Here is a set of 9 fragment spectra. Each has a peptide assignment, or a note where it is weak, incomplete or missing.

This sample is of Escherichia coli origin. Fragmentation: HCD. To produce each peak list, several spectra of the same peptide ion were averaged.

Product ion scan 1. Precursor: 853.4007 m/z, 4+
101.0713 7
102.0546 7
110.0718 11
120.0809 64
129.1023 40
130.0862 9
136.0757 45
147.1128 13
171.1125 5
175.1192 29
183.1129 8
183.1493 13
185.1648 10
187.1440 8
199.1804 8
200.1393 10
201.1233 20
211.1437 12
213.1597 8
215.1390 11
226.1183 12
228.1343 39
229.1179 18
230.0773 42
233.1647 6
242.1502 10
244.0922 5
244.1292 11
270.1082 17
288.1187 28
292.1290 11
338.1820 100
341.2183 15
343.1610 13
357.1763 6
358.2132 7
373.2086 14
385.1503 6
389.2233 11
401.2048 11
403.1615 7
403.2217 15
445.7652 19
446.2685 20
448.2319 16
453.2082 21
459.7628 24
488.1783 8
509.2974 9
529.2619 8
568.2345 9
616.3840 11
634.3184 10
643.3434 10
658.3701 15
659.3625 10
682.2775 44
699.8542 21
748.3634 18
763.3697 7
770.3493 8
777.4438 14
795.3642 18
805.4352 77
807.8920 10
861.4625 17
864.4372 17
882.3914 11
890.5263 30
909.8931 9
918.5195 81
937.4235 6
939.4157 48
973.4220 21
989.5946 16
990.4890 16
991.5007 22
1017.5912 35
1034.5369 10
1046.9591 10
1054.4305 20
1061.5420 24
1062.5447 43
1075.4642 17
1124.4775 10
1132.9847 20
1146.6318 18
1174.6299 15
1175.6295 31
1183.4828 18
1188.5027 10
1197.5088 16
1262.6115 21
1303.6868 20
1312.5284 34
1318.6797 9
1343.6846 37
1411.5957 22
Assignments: 101.07: imm(Q), 102.05: imm(E), 120.08: imm(F), 136.08: imm(Y), 175.12: y1, 183.11: int SI-H2O, 183.15: int PL-CO, 185.16: int IV-CO, 200.14: int IN-CO, 201.12: int SI, 211.14: int PL, 213.16: int IV, 228.13: int IN, 229.12: int VE, 230.08: int ND, 244.13: int DK, 292.13: b2, 338.18: y2, 343.16: int IND, 358.21: int PLF, 403.22: b6++, 448.23: b3, 453.21: y3, 459.76: b7++, 509.30: b8++, 568.23: y4, 658.37: b5, 659.36: b5 isotope, 682.28: y5, 770.35: y13++, 777.44: a6, 795.36: y6, 805.44: b6, 882.39: y7, 890.53: a7, 918.52: b7, 939.42: y8, 973.42: y17++, 989.59: a8, 991.50: b17-H2O++, 1017.59: b8, 1046.96: y18++, 1075.46: y19++, 1124.48: y20-NH3++, 1132.98: y20++, 1146.63: b9, 1183.48: y10, 1188.50: y21-H2O++, 1197.51: y21++, 1312.53: y11, 1318.68: b11, 1411.60: y12
Ranked matches:
1) YQRPLFIVEN(deam)GFGAYDKVEEDGSINDDYR (99%)

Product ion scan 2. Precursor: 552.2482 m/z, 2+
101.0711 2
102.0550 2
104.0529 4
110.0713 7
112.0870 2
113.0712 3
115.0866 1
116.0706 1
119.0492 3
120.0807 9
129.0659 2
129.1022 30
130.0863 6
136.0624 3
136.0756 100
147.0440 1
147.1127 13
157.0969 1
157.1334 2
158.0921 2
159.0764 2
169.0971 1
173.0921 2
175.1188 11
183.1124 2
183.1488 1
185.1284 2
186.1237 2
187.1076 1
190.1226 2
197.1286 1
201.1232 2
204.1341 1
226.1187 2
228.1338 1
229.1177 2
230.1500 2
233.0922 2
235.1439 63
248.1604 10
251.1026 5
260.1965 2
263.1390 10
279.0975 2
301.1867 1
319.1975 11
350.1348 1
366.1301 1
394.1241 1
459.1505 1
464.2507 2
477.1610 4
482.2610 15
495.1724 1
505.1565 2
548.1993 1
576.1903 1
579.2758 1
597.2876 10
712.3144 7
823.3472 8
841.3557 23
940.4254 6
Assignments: 102.06: imm(E), 129.10: y1-H2O, 130.09: y1-NH3, 136.08: imm(Y), 147.11: y1, 173.09: int AT, 201.12: int VE-CO, 229.12: int VE, 230.15: y2-H2O, 235.14: a2, 248.16: y2, 251.10: int N(deam)Y-CO, 263.14: b2, 279.10: int N(deam)Y, 301.19: y3-H2O, 319.20: y3, 350.13: int N(deam)YA, 394.12: int DN(deam)Y, 464.25: y4-H2O, 482.26: y4, 579.28: y5-H2O, 597.29: y5, 712.31: y6, 823.35: y7-H2O, 841.36: y7, 940.43: y8
Ranked matches:
1) YVEDN(deam)YATK (99%)

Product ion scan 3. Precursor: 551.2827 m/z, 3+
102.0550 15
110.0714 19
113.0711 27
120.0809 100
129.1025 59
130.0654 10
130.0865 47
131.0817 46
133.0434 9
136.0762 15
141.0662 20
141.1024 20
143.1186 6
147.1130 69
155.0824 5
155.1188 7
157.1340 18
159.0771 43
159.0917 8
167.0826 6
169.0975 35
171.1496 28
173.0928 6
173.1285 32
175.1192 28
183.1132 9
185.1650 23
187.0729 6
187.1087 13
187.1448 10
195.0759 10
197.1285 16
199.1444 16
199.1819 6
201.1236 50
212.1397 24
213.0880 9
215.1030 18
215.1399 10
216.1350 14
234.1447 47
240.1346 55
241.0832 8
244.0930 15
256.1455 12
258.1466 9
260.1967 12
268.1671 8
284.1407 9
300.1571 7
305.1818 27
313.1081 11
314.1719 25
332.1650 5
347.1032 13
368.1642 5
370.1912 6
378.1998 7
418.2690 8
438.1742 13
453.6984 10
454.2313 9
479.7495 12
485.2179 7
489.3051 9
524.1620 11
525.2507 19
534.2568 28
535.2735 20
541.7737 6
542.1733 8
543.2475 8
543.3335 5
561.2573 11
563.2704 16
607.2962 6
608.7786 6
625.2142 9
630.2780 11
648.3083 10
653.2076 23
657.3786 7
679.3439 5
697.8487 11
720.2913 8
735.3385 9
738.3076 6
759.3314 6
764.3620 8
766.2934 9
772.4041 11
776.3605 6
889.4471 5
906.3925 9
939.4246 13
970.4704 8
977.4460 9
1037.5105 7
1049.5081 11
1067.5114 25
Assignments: 129.10: y1-H2O, 130.09: y1-NH3, 131.08: a2, 133.04: imm(C(cam)), 141.07: b2-H2O, 147.11: y1, 159.08: b2, 201.12: y4-NH3++, 216.14: y2-H2O, 234.14: y2, 240.13: b3-H2O, 258.15: b3, 305.18: y3, 314.17: int VVD, 418.27: y4, 454.23: b5-H2O, 489.31: y5, 525.25: y10-H2O++, 534.26: y10++, 648.31: y12++, 697.85: y13++, 970.47: y9, 1049.51: y10-H2O, 1067.51: y10
Ranked matches:
1) GTVVDIPALC(cam)DALASK with a sodium ion in place of a proton (+21.982 Da); the site is not settled (99%)

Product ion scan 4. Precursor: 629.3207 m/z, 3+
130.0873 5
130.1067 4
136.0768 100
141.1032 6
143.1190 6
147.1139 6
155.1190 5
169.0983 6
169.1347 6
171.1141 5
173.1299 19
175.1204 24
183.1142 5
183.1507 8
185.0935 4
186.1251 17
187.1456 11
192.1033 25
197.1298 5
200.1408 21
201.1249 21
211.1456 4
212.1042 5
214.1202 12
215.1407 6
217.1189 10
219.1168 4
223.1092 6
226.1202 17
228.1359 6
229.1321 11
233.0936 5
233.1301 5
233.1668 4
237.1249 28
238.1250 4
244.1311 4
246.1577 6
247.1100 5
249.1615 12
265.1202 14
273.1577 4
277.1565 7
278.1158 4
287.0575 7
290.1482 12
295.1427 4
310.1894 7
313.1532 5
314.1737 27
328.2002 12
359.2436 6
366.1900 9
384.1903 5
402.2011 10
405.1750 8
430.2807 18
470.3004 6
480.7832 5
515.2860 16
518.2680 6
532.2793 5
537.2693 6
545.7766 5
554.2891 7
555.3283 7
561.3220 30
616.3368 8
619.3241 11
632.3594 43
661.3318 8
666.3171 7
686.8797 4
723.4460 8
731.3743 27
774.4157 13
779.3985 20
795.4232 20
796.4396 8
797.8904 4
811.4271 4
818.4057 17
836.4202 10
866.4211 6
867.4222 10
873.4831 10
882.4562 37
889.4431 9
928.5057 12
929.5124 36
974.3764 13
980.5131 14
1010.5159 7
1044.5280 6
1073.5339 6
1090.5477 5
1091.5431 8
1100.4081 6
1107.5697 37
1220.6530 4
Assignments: 136.08: imm(Y), 175.12: y1, 229.13: y2-NH3, 237.12: a2, 238.13: a2 isotope, 246.16: y2, 247.11: b2-H2O, 265.12: b2, 273.16: int SGK, 295.14: int PQS-H2O, 313.15: int PQS, 359.24: y3, 402.20: int SGKE, 430.28: y4, 537.27: b5, 545.78: y10-NH3++, 554.29: y10++, 561.32: y5, 632.36: y6, 666.32: b6, 779.40: b7, 795.42: y7, 796.44: y7 isotope, 811.43: y15++, 882.46: y8, 1010.52: y9, 1073.53: b10-H2O, 1090.55: y10-NH3, 1091.54: b10, 1107.57: y10, 1220.65: y11
Ranked matches:
1) YTSGKEIPQSYAMAIAR (99%)

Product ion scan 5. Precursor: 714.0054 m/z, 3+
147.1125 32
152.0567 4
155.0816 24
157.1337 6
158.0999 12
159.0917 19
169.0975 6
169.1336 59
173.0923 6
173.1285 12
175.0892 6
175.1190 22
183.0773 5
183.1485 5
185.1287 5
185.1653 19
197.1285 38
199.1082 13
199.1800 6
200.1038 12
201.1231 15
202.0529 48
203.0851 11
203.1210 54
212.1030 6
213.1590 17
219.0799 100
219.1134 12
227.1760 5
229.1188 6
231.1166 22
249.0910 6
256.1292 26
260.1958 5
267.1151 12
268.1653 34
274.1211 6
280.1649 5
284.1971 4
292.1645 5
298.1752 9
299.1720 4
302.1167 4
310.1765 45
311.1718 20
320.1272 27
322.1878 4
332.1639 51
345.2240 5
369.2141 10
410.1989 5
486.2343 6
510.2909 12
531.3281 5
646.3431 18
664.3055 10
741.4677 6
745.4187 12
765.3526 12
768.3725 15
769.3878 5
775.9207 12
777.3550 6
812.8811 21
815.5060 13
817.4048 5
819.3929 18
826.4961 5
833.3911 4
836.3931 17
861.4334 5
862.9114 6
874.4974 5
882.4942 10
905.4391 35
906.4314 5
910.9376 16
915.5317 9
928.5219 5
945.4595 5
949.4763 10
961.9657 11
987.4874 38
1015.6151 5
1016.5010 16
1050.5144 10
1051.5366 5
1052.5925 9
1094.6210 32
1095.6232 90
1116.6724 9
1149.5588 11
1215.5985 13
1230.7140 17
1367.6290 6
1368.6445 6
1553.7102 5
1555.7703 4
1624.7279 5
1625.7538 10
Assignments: 159.09: imm(W), 175.12: y1, 267.12: a2, 664.31: y5, 765.35: y6, 817.40: y16++, 836.39: y7, 949.48: y8, 1050.51: y9
Ranked matches:
1) YMPN(deam)GGAVAN(deam)ITLATSESWR (90%)

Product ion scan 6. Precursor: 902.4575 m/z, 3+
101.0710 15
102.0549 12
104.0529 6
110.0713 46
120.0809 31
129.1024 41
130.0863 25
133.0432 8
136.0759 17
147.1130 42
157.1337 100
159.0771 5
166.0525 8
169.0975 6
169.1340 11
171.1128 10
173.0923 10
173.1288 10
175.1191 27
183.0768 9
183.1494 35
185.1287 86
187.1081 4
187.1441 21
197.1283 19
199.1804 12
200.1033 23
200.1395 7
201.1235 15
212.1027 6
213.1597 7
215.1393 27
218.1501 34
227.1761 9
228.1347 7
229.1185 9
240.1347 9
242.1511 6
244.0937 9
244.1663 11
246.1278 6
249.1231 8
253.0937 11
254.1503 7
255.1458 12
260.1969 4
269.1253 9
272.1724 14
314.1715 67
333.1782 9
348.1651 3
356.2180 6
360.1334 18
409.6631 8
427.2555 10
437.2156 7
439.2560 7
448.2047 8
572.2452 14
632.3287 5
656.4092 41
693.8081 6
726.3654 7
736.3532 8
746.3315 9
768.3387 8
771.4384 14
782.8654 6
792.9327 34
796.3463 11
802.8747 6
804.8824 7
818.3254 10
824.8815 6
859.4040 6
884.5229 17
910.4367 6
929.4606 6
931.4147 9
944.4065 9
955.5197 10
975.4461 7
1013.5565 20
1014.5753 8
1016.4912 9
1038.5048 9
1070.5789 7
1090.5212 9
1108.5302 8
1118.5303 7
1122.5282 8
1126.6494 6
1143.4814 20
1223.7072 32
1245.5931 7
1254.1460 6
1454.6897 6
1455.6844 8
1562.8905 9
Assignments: 101.07: imm(Q), 102.05: imm(E), 110.07: imm(H), 133.04: imm(C(cam)), 175.12: y1, 183.08: b2-NH3, 200.10: b2, 255.15: y2-NH3, 272.17: y2, 356.22: int LEI, 360.13: b3, 409.66: b7++, 572.25: b10++, 656.41: y6, 771.44: y7, 818.33: b7, 884.52: y8, 931.41: b8, 1013.56: y9, 1014.58: y9 isotope, 1016.49: b18-H2O++, 1126.65: y10, 1143.48: b10, 1223.71: y11, 1562.89: y14
Ranked matches:
1) AQC(cam)LAHDLPDPLEPLEIDGTLLPR and a sodium ion in place of a proton (+21.982 Da), position not fixed by the fragments (99%)

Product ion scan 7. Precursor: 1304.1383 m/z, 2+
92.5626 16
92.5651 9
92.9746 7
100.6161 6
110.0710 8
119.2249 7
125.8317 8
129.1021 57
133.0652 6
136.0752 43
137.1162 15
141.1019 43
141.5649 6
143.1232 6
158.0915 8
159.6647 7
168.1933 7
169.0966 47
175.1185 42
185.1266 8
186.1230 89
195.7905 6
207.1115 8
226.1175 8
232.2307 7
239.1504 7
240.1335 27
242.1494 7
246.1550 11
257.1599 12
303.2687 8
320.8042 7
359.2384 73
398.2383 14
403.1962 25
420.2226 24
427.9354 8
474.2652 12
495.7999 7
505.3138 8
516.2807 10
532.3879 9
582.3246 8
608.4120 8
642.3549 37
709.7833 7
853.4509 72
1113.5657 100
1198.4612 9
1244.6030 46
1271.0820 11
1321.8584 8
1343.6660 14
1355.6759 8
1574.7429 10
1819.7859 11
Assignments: 136.08: imm(Y), 141.10: int PA-CO, 158.09: y1-NH3, 169.10: int PA, 175.12: y1, 185.13: int IA, 207.11: a2, 242.15: int LQ, 246.16: y2, 257.16: int QK, 359.24: y3, 474.27: y4, 642.35: y6, 853.45: y8, 1113.57: y10, 1244.60: y11, 1343.67: y12
Ranked matches:
1) YAKLQKN(deam)EC(cam)QVMPYPNPADIAR (80%)
2) anything else (20%)

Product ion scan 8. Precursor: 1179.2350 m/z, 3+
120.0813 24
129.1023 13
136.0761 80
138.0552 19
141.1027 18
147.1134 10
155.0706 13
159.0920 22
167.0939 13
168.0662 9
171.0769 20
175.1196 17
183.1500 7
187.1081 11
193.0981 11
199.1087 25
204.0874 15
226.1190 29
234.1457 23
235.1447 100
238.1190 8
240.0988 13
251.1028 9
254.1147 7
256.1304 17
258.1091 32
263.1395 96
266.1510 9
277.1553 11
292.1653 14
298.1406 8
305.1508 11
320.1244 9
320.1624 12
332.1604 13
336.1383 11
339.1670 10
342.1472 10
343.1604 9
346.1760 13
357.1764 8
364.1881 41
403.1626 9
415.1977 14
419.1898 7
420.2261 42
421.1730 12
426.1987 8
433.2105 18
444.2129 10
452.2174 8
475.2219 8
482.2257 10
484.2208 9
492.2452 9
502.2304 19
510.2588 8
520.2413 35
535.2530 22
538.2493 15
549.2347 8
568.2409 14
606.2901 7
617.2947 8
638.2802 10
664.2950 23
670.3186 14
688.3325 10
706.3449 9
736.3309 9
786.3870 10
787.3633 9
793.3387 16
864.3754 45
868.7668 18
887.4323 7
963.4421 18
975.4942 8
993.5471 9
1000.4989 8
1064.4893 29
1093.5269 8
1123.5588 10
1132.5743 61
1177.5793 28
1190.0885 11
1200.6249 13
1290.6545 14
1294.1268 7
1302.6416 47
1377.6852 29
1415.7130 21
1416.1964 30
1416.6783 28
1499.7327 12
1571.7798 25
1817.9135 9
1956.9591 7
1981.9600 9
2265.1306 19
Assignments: 120.08: imm(F), 136.08: imm(Y), 159.09: imm(W), 187.11: y2-NH3, 226.12: int PQ, 235.14: a2, 238.12: int SPA-H2O, 256.13: int SPA, 263.14: b2, 266.15: int PAP, 298.14: int APE, 343.16: int SSPA, 346.18: b3-H2O, 364.19: b3, 433.21: b4-H2O, 452.22: int PEPQ, 492.25: int PAPEP, 502.23: y9-NH3++, 510.26: a5, 520.24: b5-H2O, 538.25: b5, 617.29: b6-H2O, 664.30: int PEPQDP, 688.33: b7-H2O, 706.34: b7, 786.39: y14++, 1123.56: y20-H2O++, 1132.57: y20++, 1190.09: y21++, 1294.13: y23-NH3++, 1302.64: y23++, 1499.73: y27++, 1571.78: y14, 1817.91: y16
Ranked matches:
1) YVTSSPAPEPQDPSVYFVHSILTVAEEDWSKG (90%)

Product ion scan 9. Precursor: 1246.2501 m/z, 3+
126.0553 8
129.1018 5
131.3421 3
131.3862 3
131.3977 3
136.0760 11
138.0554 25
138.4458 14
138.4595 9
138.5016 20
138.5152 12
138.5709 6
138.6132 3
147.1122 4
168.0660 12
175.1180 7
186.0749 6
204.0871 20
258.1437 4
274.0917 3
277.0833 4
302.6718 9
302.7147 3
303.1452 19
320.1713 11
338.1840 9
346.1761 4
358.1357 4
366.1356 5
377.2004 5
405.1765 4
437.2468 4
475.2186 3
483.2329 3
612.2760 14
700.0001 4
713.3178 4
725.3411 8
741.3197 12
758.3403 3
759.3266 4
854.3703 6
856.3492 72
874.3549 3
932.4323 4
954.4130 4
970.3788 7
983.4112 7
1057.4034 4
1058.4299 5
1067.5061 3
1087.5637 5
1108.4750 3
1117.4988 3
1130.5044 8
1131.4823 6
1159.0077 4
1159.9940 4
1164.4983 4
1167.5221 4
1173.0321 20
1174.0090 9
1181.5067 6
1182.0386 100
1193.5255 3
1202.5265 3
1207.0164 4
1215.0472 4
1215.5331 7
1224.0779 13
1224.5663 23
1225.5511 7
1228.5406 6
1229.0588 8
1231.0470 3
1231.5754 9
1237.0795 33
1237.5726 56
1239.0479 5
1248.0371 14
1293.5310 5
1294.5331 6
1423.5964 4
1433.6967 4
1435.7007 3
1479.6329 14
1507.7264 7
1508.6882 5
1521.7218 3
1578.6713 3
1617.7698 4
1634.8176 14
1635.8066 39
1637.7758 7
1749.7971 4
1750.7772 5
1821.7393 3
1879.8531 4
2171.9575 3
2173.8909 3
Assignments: 136.08: imm(Y), 175.12: y1, 320.17: y2-H2O, 338.18: y2, 346.18: b3, 437.25: y3, 475.22: b4, 725.34: y5, 854.37: y6, 983.41: y7, 1130.50: y8, 1239.05: y20-H2O++, 1248.04: y20++, 1293.53: y9, 1294.53: y9 isotope, 1433.70: b26-NH3++, 1479.63: y11, 1578.67: y12, 1821.74: y14
Ranked matches:
1) VVM(ox)EKPLGTSLATSQEIN(deam)DQVGEYFEEC(cam)QVYR (80%)
2) VVM(ox)EKPLGTSLATSQ(deam)EINDQVGEYFEEC(cam)QVYR (5%)
3) anything else (15%)